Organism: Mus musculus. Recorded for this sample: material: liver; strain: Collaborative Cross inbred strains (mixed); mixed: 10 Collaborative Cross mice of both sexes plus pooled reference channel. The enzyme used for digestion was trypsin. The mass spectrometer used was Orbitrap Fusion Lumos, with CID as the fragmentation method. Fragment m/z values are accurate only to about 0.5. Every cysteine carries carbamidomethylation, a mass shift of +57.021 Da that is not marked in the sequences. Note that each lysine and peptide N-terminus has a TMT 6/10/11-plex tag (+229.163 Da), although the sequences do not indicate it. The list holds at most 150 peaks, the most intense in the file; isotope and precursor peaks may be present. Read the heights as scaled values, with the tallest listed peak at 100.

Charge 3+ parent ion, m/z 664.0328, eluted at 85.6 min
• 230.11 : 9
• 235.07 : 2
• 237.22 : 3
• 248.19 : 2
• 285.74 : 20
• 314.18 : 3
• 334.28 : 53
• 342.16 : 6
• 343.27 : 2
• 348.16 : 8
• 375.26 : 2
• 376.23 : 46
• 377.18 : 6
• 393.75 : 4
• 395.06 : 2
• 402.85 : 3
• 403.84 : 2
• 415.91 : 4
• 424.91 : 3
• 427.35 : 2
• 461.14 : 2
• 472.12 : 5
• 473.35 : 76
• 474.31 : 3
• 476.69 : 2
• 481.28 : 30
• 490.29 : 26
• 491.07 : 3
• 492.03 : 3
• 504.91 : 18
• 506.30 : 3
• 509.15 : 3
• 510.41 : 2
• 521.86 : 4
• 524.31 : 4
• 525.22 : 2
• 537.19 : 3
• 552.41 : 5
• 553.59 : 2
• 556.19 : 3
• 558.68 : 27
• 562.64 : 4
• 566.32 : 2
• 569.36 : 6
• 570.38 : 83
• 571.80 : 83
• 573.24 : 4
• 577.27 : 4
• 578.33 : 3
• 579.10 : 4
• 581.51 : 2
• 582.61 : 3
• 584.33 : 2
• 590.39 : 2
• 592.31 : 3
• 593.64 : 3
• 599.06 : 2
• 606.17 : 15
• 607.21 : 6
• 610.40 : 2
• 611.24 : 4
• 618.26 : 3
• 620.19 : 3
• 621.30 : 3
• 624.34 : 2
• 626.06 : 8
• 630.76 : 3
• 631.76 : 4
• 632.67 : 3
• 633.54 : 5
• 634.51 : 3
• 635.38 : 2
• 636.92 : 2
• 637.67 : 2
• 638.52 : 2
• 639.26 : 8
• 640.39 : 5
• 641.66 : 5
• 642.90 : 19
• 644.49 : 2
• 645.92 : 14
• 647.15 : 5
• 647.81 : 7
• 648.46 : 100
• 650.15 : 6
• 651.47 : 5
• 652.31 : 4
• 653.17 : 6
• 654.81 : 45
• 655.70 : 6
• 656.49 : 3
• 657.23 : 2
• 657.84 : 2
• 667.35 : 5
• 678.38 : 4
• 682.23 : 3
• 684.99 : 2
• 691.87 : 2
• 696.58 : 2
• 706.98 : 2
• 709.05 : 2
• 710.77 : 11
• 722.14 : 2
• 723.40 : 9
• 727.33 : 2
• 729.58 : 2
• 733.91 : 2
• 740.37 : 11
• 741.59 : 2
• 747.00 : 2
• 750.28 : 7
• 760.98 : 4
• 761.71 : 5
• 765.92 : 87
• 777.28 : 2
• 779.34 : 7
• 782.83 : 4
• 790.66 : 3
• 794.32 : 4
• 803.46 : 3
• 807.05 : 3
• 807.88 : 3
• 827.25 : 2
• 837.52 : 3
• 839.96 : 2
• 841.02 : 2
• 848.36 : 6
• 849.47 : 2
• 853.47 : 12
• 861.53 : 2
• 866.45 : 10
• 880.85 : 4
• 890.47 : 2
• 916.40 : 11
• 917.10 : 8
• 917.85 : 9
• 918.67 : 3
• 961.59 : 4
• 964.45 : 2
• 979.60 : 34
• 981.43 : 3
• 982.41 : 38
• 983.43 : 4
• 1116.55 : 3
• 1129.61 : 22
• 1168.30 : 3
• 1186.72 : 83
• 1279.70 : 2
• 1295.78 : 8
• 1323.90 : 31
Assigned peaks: y1 = 376.23, y2 = 473.35, y3 = 570.38, y3(2+) = 285.74, y4 = 667.35, y4(2+) = 334.28, y6 = 861.53, y7(2+) = 504.91, b2 = 524.31, b4 = 740.37, b5 = 853.47, b6 = 982.41, b7 = 1129.61, b8 = 1186.72, b10(2+) = 710.77, b2-H2O = 506.30, b4-NH3 = 723.40, y2 13C = 474.31, b6 13C = 983.43
Proposed peptide: FFSELEFGHPPPK [99%]
Formula: C91[13C]8H142N18[15N]2O23 | Precursor error: -0.0 ppm | Share of listed intensity explained: 35% | Backbone bonds with an ion: 10 of 12 | Neutral mass: 1989.077 Da | Stretches of unproven order: F1-F2, S3-E4